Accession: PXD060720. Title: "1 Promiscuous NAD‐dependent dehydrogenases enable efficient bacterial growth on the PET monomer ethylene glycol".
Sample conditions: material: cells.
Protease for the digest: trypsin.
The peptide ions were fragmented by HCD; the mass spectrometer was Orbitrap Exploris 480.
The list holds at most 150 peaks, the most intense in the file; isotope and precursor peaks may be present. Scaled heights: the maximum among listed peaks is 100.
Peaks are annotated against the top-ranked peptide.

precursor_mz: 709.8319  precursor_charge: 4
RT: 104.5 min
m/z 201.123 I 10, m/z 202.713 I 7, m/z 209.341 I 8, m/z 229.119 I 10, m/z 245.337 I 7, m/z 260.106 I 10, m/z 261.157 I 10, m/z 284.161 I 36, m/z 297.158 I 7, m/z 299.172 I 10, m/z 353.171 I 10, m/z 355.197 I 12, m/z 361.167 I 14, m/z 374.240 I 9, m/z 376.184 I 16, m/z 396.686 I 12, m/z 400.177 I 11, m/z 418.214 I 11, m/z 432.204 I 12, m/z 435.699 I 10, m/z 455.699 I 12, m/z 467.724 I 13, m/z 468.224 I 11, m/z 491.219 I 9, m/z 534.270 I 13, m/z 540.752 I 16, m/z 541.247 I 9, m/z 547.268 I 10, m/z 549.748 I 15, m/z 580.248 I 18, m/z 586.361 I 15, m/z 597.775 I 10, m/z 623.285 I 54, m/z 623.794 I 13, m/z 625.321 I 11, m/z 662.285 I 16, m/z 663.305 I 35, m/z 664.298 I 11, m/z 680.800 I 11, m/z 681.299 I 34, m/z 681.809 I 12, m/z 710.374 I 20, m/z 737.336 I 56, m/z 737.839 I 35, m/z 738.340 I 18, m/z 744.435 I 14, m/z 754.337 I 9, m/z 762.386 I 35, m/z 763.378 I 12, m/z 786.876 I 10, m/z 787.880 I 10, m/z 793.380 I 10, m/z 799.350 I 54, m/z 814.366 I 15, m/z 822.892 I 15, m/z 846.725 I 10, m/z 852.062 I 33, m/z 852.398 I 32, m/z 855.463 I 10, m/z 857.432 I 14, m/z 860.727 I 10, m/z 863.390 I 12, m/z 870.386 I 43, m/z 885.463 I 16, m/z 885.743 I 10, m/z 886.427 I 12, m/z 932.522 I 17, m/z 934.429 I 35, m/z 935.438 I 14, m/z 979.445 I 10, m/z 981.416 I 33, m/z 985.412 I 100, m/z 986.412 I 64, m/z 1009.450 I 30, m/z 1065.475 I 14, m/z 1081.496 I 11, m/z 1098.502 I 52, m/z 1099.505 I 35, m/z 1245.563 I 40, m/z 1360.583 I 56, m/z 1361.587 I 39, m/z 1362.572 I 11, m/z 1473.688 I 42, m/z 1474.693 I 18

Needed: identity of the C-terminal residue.
Arginine (R).

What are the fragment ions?
201.123: int LD-CO, 229.119: int LD, 260.106: int MQ, 261.157: int FI, 284.161: b3, 299.172: int QAV, 355.197: b4, 361.167: b8^2+, 376.184: int LDF, 396.686: b9^2+, 400.177: y6^2+, 418.214: y3, 432.204: b10^2+, 435.699: y7^2+, 467.724: b11^2+, 468.224: b11^2+ 13C, 540.752: y9-H2O^2+, 541.247: y9-NH3^2+, 547.268: y4, 549.748: y9^2+, 623.285: y10^2+, 623.794: b14-H2O^2+, 662.285: y5, 680.800: y11^2+, 737.336: y12^2+, 737.839: y12^2+ 13C, 738.340: y12^2+ 13C2, 786.876: y13^2+, 799.350: y6, 863.390: b10, 870.386: y7, 886.427: y15^2+, 934.429: b11, 935.438: b11 13C, 985.412: y8, 986.412: y8 13C, 1065.475: b12, 1098.502: y9, 1099.505: y9 13C, 1245.563: y10, 1360.583: y11, 1361.587: y11 13C, 1473.688: y12, 1474.693: y12 13C

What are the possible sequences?
SPVAGGDHAAAMQAVLDFIDAHDEGWR
Certainty: very high, 99%

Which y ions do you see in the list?
y3, y4, y5, y6, y7, y8, y9, y10, y11, y12, y13 and y15.

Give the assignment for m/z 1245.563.
The identity of the m/z 1245.563 peak is y10: the last 10 residues (FIDAHDEGWR), charge 1+.

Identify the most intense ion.
m/z 985.412 = y8; the last 8 residues (DAHDEGWR), charge 1+.